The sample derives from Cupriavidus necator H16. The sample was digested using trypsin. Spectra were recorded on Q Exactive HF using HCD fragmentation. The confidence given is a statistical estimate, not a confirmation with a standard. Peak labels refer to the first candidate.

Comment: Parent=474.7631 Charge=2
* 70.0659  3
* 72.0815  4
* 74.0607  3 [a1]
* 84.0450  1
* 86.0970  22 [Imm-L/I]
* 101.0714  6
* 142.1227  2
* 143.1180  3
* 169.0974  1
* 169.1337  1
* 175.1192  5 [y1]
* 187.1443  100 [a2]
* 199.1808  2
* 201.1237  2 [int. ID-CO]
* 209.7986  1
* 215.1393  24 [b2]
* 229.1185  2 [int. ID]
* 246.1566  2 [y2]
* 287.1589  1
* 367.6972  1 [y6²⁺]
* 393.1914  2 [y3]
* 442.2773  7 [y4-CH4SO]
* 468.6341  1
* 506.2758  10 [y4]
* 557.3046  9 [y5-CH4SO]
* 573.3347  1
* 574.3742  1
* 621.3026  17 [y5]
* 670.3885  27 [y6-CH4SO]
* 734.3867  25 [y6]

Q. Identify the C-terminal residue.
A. The residue is arginine (R).

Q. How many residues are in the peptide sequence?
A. Number of residues: 8.

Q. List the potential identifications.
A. {"TIIDIM(+15.99)AR": "almost certain, 99%"}

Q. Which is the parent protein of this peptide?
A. Phosphoglycerate kinase (pgk, Q0KE56), residues 250 to 257.

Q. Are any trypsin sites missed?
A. No, none.